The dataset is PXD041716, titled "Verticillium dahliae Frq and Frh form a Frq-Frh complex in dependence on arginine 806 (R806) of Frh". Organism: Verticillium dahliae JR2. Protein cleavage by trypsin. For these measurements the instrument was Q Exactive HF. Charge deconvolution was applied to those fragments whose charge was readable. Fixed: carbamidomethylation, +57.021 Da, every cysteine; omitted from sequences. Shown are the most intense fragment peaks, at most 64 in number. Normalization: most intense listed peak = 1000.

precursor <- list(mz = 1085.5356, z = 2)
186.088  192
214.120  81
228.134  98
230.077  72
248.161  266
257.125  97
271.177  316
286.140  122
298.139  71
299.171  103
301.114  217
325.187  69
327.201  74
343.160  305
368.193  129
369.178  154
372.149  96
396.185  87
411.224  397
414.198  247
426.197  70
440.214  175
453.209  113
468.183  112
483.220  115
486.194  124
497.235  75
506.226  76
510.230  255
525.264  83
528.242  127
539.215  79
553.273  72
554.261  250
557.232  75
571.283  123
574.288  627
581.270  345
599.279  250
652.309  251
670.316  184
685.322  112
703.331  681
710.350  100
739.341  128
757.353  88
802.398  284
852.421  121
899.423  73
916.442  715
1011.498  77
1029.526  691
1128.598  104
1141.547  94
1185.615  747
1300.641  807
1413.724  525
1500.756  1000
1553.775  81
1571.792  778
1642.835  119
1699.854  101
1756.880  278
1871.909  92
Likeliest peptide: AGGLDGGAASLDGVINVEYYTK
Confidence in the match: 99%
Next best: none found
Mass error: -1.1 ppm
Explained intensity: 87%
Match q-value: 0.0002
Measured neutral mass: 2169.057 Da
Order not fixed by the main ion series: A1-G3, T21-K22
Peak identities:
186.088  192 "b3"
214.120  81 "internal NV"
228.134  98 "internal IN"
230.077  72 "internal DGG"
248.161  266 "y2"
257.125  97 "internal GGAA"
271.177  316 "a4"
286.140  122 "internal GLD"
298.139  71 "none"
299.171  103 "b4"
301.114  217 "internal DGGA"
325.187  69 "none"
327.201  74 "internal VIN"
343.160  305 "internal NVE"
368.193  129 "none"
369.178  154 "none"
372.149  96 "none"
396.185  87 "b5-H2O"
411.224  397 "y3"
414.198  247 "b5"
426.197  70 "none"
440.214  175 "none"
453.209  113 "b6-H2O"
468.183  112 "none"
483.220  115 "none"
486.194  124 "none"
497.235  75 "none"
506.226  76 "internal NVEY"
510.230  255 "b7-H2O"
525.264  83 "none"
528.242  127 "b7"
539.215  79 "none"
553.273  72 "none"
554.261  250 "none"
557.232  75 "none"
571.283  123 "a8"
574.288  627 "y4"
581.270  345 "b8-H2O"
599.279  250 "b8"
652.309  251 "b9-H2O"
670.316  184 "b9"
685.322  112 "y5-H2O"
703.331  681 "y5"
710.350  100 "none"
739.341  128 "b10-H2O"
757.353  88 "b10"
802.398  284 "y6"
852.421  121 "b11-H2O"
899.423  73 "y7-NH3"
916.442  715 "y7"
1011.498  77 "none"
1029.526  691 "y8"
1128.598  104 "y9"
1141.547  94 "b14"
1185.615  747 "y10"
1300.641  807 "y11"
1413.724  525 "y12"
1500.756  1000 "y13"
1553.775  81 "y14-H2O"
1571.792  778 "y14"
1642.835  119 "y15"
1699.854  101 "y16"
1756.880  278 "y17"
1871.909  92 "y18"